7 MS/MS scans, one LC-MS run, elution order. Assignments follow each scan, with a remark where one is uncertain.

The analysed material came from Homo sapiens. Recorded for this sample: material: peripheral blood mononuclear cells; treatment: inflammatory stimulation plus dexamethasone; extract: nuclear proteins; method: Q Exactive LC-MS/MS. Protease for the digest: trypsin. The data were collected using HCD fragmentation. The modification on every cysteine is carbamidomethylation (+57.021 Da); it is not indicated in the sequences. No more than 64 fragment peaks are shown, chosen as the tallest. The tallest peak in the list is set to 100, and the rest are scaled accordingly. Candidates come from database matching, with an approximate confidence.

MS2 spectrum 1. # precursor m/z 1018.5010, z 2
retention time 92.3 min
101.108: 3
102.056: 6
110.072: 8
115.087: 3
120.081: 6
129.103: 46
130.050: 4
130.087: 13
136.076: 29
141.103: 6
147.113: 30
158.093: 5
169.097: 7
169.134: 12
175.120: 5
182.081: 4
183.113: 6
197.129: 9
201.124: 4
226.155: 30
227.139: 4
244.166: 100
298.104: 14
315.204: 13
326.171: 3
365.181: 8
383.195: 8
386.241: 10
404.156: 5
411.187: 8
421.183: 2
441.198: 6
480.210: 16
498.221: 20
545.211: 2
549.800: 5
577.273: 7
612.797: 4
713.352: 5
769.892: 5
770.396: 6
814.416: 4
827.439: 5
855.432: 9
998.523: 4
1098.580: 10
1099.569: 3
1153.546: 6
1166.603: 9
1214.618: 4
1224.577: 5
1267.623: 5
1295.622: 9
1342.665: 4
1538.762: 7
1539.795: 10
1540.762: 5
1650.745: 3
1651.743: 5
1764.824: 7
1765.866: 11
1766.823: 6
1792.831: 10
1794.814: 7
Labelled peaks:
101.11	K immonium
102.06	E immonium
129.10	y1-H2O
130.09	y1-NH3
141.10	internal AP-CO
147.11	y1
169.10	internal AP
169.13	internal PV-CO
183.11	internal LS-H2O
197.13	internal PV
201.12	internal LS
226.16	y2-H2O
227.14	y2-NH3
244.17	y2
298.10	b3
315.20	y3
326.17	internal PVE
383.20	a4
386.24	y4
411.19	b4
441.20	internal PVED
480.21	b5-H2O
498.22	b5
549.80	y10^2+
769.89	y14^2+
770.40	y14^2+ isotope
1098.58	y10
1342.67	y12
1538.76	y14
1650.75	b15
1651.74	b15 isotope
1792.83	b17
Best candidate: [Gln->pyro-Glu]-QGELSPVEDQREGLEAAPK, 0.99
Mods: cyclisation to pyroglutamate on the N-terminus
Elemental formula: C86H138N24O33
Precursor mass error: +0.8 ppm
Protein: Epithelial-stromal interaction protein 1 (EPSTI1, Q96J88)
Taxon: Homo sapiens

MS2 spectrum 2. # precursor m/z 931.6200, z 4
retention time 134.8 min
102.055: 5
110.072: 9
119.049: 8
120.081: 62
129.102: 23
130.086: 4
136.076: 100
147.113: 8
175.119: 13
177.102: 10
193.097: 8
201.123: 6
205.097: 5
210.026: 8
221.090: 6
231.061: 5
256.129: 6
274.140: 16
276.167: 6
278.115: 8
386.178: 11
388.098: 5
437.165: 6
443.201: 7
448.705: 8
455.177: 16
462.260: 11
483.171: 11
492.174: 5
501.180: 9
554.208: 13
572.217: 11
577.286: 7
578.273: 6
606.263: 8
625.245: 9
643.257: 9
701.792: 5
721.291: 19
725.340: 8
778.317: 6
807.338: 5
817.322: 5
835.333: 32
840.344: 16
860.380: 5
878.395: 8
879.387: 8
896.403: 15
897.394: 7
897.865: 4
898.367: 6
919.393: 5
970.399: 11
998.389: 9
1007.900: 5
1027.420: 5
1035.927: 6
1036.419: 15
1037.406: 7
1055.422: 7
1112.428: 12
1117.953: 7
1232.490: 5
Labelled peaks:
120.08	F immonium
136.08	Y immonium
175.12	y1
177.10	internal GF-CO
193.10	y4^3+
205.10	internal GF
221.09	internal GY
231.06	internal DD
278.12	internal NY
386.18	b4
443.20	b5
448.71	y7^2+
462.26	y3
577.29	y4
606.26	b6
701.79	y12^2+
721.29	b7
778.32	b8
807.34	a9
817.32	b9-H2O
835.33	b9
840.34	y14^2+
878.40	y7-H2O
879.39	y7-NH3
896.40	y7
897.87	y15^2+
898.37	y15^2+ isotope
970.40	y16-H2O^2+
998.39	b10
1007.90	y17^2+
1027.42	y18-H2O^2+
1036.42	y18^2+
1037.41	b11-H2O
1055.42	b11
1112.43	b12
1117.95	y19^2+
Best candidate: RGGDGYDGGYGGFDDYGGYN[Deamidated]NYGYGNDGFDDRMR, 0.75; alternatively RGGDGYDGGYGGFDDYGGYNNYGYGNDGFDDRMR selected as M+1, 0.20
Protein: Heterogeneous nuclear ribonucleoprotein H3 (HNRNPH3, P31942)
Taxon: Homo sapiens

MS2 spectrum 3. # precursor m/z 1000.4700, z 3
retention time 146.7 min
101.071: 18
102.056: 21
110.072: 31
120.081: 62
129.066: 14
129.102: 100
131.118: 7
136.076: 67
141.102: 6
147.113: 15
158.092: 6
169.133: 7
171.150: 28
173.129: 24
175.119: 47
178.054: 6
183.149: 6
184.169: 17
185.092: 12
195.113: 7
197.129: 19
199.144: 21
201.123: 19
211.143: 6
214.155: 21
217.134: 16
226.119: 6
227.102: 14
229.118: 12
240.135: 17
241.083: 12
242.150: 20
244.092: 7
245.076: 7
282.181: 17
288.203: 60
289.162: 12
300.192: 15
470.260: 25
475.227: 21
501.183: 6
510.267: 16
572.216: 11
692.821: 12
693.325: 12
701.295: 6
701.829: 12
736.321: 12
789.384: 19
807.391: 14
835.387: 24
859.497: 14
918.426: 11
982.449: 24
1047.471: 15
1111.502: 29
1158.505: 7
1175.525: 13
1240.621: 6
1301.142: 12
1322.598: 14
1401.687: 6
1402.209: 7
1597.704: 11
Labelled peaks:
101.07	Q immonium
102.06	E immonium
120.08	F immonium
136.08	Y immonium
158.09	y1-NH3
175.12	y1
289.16	y2
475.23	y4
692.82	b11-H2O^2+
693.33	b11-NH3^2+
701.83	b11^2+
736.32	b6
789.38	y7
807.39	a7
835.39	b7
918.43	y8
982.45	b8
1047.47	y9
1111.50	b9
1158.51	y10-NH3
1175.53	y10
1322.60	y11
1597.70	y13
Best candidate: RNCFASVFEKYFQFQEEGKEGENR, 0.90
Mods: only the fixed ones
Elemental formula: C132H191N37O42S
Precursor mass error: +7.1 ppm
Protein: Actin-related protein 2/3 complex subunit 2 (ARPC2, O15144)
Taxon: Homo sapiens

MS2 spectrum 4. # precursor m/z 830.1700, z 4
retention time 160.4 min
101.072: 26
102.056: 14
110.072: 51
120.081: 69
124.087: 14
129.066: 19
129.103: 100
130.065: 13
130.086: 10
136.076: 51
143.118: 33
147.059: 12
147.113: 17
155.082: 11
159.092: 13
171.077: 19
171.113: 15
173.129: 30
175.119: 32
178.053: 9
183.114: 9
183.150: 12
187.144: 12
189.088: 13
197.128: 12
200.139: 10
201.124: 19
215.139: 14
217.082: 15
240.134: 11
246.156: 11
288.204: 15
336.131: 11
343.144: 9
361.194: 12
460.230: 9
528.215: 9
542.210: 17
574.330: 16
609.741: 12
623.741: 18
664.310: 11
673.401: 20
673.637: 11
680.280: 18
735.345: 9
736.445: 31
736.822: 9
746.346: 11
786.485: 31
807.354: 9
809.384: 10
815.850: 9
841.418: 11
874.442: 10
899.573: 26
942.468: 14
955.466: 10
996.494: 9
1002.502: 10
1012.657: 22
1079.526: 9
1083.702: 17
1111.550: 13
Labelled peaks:
101.07	Q immonium
102.06	E immonium
110.07	H immonium
136.08	Y immonium
175.12	y1
189.09	a2
217.08	b2
460.23	internal PGPHA
574.33	y5
673.40	y6
736.45	y14^2+
786.49	y7
899.57	y8
1012.66	y9
1083.70	y10
Best candidate: TDPGCEERGHCYLLSAPGPHALLLVTQLGR, 0.90
Mods: only the fixed ones
Elemental formula: C143H229N43O44S2
Precursor mass error: +1.9 ppm
Protein: GTPase IMAP family member 1 (GIMAP1, Q8WWP7)
Taxon: Homo sapiens

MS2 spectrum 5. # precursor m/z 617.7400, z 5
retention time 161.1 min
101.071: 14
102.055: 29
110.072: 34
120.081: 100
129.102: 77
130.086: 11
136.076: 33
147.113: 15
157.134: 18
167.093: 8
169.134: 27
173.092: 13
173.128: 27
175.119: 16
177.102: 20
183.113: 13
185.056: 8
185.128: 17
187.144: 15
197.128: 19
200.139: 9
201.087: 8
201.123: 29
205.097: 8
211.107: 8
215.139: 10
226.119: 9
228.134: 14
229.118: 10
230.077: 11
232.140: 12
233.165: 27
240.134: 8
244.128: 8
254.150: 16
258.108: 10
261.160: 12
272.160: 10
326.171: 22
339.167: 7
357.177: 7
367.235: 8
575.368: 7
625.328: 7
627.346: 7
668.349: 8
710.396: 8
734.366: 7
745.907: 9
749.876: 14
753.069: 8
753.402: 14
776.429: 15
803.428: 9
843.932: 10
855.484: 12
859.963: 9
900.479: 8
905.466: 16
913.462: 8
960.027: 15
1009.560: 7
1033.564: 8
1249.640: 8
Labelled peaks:
102.06	E immonium
129.10	y1-H2O
130.09	y1-NH3
147.11	y1
157.13	a2
185.13	b2
254.15	b3-H2O
272.16	b3
326.17	internal PVE
367.24	b4-H2O
625.33	y11^2+
745.91	y13^2+
776.43	y7
803.43	y14^2+
859.96	y15^2+
905.47	y8
960.03	y17^2+
1009.56	y18^2+
1033.56	y9
1249.64	y11
Best candidate: IASLPVEVQ[Deamidated]EVSLLDKITDKESGERLSK, 0.75; alternatively IASLPVEVQEVSLLDKITDKESGERLSK selected as M+1, 0.15
Protein: Regulation of nuclear pre-mRNA domain-containing protein 1A (RPRD1A, Q96P16)
Taxon: Homo sapiens

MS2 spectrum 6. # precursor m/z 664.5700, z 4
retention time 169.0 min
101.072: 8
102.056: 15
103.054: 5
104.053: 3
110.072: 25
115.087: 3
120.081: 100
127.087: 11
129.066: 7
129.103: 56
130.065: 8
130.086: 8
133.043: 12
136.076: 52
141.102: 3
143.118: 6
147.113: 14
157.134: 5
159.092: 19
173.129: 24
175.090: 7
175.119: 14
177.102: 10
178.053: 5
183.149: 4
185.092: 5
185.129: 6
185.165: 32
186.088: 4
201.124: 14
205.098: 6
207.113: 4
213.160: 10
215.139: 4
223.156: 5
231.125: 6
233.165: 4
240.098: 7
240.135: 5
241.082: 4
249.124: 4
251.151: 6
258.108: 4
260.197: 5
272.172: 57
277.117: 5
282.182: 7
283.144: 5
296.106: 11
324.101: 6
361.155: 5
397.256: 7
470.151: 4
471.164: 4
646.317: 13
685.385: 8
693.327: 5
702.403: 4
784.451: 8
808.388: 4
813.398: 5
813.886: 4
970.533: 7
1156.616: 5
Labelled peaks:
101.07	Q immonium
102.06	E immonium
110.07	H immonium
120.08	F immonium
129.10	y1-H2O
130.09	y1-NH3
133.04	C(cam) immonium
136.08	Y immonium
147.11	y1
159.09	W immonium
173.13	internal IS-CO
185.17	a2
201.12	internal IS
213.16	b2
223.16	internal HI-CO
240.10	internal EQ-H2O
249.12	internal FE-CO
251.15	internal HI
258.11	internal EQ
260.20	y2
277.12	internal FE
282.18	b3-H2O
296.11	internal CY-CO
324.10	internal CY
361.16	internal SIC
397.26	y3
685.39	y5
784.45	y6
970.53	y7
1156.62	y8
Best candidate: VISICYFEQENDWWVCKHIK selected as M+1, 0.90
Mods: only the fixed ones
Elemental formula: C122H176N30O33S2
Protein: Actin-related protein 2/3 complex subunit 1B (ARPC1B, O15143)
Taxon: Homo sapiens

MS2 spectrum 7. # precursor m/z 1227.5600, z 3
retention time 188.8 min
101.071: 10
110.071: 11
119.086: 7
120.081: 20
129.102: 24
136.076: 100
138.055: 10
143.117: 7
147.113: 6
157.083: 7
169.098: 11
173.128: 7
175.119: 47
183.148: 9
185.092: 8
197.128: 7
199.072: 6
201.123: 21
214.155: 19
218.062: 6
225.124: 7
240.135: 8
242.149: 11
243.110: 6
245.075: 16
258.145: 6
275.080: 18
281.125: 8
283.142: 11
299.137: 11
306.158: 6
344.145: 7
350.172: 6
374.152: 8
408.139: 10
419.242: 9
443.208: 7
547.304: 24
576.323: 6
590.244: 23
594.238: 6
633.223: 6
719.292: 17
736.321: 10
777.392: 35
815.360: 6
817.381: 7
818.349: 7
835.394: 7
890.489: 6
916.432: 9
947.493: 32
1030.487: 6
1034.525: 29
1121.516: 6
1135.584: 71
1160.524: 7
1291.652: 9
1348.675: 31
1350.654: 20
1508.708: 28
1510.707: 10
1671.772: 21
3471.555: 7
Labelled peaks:
101.07	a1
136.08	Y immonium
173.13	internal LS-CO
175.12	y1
185.09	internal SP
201.12	internal LS
214.16	a2
225.12	b2-NH3
240.14	internal GVT-H2O
242.15	b2
243.11	internal NQ
245.08	internal DE
258.15	internal GVT
275.08	internal NC
281.13	internal PSN-H2O
299.14	internal PSN
306.16	y2
344.15	internal DEV
408.14	internal YDE
419.24	y3
547.30	y4
590.24	b5-NH3
719.29	b6-NH3
736.32	b6
777.39	y6
817.38	b7-H2O
818.35	b7-NH3
835.39	b7
890.49	y7
916.43	b8-H2O
947.49	y8
1030.49	b9-H2O
1034.53	y9
1135.58	y10
1291.65	y12
1348.68	y13
1508.71	y14
1671.77	y15
Best candidate: QLSYDEVVNQSSPSNCTVYCGGVTSGLTEQLMR selected as M+1, 0.55; alternatively QLSYDEVVNQ[Deamidated]SSPSNCTVYCGGVTSGLTEQLMR, 0.20; alternatively QLSYDEVVNQSSPSN[Deamidated]CTVYCGGVTSGLTEQLMR, 0.10; alternatively something else, 0.15
Protein: Cytotoxic granule associated RNA binding protein TIA1 (TIA1, P31483)
Taxon: Homo sapiens